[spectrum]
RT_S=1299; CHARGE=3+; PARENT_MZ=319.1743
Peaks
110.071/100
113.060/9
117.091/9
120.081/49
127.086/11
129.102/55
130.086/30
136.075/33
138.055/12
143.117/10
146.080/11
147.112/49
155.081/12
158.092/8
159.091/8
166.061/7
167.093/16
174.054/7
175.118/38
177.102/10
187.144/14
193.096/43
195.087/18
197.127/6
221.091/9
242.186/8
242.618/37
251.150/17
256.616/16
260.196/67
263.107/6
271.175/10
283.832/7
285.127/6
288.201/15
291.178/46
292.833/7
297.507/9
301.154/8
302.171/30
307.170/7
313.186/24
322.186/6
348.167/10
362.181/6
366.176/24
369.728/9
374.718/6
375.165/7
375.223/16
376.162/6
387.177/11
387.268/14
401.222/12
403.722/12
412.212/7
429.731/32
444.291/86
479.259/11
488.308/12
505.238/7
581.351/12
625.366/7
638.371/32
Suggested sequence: PGYGHGVLR
Certainty: 99%
Modified residues: none | Calculated monoisotopic mass: 954.5035 Da | Error: -2.6 ppm | Share of listed intensity explained: 39% | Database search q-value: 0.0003 | Peptide ends: one end was not made by the enzyme
Ion assignments: {"y1": 175.118, "y2": 288.201, "y3": 387.268, "y4": 444.291, "y5": 581.351, "y5²⁺": 291.178, "y6": 638.371, "y7²⁺": 401.222, "y8²⁺": 429.731, "b2": 155.081, "b4": 375.165, "b5²⁺": 256.616, "b6²⁺": 285.127, "y1-NH3": 158.092, "y2-NH3": 271.175, "a2": 127.086, "immonium H": 110.071, "immonium Y": 136.075}

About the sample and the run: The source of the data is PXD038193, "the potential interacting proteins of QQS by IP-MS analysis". Organism of origin: Arabidopsis thaliana. Experimental condition: material: anthers; time: flower stage 12-15; genotype: wild type; extract: anti-FLAG immunoprecipitation. Protease used: trypsin. Instrument and fragmentation method: LTQ, HCD.